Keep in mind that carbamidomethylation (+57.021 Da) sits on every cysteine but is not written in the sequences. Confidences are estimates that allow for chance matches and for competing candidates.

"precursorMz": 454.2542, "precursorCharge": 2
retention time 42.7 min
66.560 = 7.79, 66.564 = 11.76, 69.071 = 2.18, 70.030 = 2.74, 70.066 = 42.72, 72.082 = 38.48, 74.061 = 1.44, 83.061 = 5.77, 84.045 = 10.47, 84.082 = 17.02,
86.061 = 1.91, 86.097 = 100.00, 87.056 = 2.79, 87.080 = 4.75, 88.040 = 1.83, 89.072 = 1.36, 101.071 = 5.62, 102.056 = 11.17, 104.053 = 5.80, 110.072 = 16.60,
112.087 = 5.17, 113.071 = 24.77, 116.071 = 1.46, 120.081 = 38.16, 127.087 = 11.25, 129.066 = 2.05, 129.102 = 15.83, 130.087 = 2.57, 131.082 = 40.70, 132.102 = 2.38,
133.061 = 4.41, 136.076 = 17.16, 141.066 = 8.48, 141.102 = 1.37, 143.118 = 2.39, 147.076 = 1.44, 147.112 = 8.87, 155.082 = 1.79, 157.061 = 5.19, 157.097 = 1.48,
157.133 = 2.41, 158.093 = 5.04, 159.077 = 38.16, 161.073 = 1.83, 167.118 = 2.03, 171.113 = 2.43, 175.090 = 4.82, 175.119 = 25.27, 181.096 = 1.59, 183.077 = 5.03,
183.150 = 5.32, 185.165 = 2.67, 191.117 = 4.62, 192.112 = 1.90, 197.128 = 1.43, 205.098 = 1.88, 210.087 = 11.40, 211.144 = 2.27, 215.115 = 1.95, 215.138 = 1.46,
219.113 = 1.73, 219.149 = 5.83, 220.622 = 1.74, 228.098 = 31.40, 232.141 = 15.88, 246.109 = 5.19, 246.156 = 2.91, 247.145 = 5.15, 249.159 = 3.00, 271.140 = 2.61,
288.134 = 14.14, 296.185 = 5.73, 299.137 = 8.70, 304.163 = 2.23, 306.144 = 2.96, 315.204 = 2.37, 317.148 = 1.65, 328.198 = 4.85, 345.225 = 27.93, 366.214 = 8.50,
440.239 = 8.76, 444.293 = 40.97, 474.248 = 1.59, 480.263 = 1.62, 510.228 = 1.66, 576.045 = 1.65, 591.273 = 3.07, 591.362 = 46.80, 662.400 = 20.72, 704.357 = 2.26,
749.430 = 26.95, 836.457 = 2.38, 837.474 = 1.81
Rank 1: ASSAFVLGR
ID confidence: secure, 99%
Close rivals: nothing close
Modifications: none
Chemical formula: C40H66N12O12
Precursor mass error: +1.7 ppm
Explained intensity: 63%
Backbone bonds with an ion: 8 of 8
Species: Paracoccus denitrificans
Peak labels: V immonium = 72.082, L/I immonium = 86.097, R-NH3 immonium = 112.087, F immonium = 120.081, a(2) = 131.082, b(2)-H2O = 141.066, int LG-CO = 143.118, y(1)-NH3 = 158.093, b(2) = 159.077, int LG = 171.113, y(1) = 175.119, int AF-CO = 191.117, y(2)-NH3 = 215.115, int AF = 219.113, int FV-CO = 219.149, b(3)-H2O = 228.098, y(2) = 232.141, b(3) = 246.109, int FV = 247.145, int SAF-H2O = 288.134, y(5)^2 = 296.185, b(4)-H2O = 299.137, int SAF = 306.144, b(4) = 317.148, y(3)-NH3 = 328.198, y(3) = 345.225, y(7)-H2O^2 = 366.214, y(4) = 444.293, y(5) = 591.362, y(6) = 662.400, y(7) = 749.430, y(8) = 836.457

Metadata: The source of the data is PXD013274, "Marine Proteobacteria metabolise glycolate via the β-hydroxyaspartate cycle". The specimen is from Paracoccus denitrificans PD1222. Sample details: strain: PD1222; material: cells; time: mid-exponential phase; extract: SDS lysate, tryptic peptides (SP3). The protease used was trypsin. The spectra were recorded on Q Exactive.